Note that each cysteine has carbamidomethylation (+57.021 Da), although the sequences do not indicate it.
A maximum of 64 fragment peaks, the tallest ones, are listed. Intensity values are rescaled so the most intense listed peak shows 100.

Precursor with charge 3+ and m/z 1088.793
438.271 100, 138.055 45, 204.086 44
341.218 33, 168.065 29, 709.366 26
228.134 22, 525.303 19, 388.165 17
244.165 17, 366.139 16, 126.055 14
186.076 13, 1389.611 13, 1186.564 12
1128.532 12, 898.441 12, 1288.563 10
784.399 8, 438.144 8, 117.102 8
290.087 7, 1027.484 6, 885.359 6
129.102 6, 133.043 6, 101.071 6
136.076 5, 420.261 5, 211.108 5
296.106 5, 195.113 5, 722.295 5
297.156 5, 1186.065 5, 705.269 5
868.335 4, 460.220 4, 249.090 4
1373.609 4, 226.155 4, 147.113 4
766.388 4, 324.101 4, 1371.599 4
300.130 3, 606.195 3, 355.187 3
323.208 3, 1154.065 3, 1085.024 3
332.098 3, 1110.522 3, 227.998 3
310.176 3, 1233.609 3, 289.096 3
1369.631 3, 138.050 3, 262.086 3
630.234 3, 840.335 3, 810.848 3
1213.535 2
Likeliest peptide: VQCYNGYSLQNGQDTM[Oxidation]TCTENGW[Oxidation]SPPPK
Confidence: 75%
Next best: none of these [25%]
Measured neutral mass: 3263.357 Da
Marked peaks: 147.113: y1 +K, 244.165: y2 +P, 341.218: y3 +P, 438.271: y4 +P, 525.303: y5 +S, 784.399: y7 +GW[Oxidation], 898.441: y8 +N, 1027.484: y9 +E, 1128.532: y10 +T, 1288.563: y11 +C, 1389.611: y12 +T, 228.134: b2 +VQ, 388.165: b3 +C, 722.295: b6 +YNG, 885.359: b7 +Y, 1213.535: b10 +SLQ, 129.102: y1-18, 226.155: y2-18, 323.208: y3-18, 420.261: y4-18, 709.366: y6-18, 355.187: y6-18^2, 766.388: y7-18, 1110.522: y10-18, 1371.599: y12-18, 211.108: b2-17, 705.269: b6-17, 868.335: b7-17, 195.113: int. PP, 249.090: int. TM[Oxidation], 262.086: int. TC, 289.096: int. QC, 296.106: int. CY-28, 300.130: int. QNG, 324.101: int. CY, 438.144: int. CYN, 101.071: imm. Q, 133.043: imm. C(cam), 136.076: imm. Y

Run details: The sample comes from Mus musculus. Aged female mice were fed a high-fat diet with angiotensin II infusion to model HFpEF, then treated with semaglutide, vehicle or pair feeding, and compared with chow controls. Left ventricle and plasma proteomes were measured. Proteins were digested with trypsin. Fragmentation was done with HCD.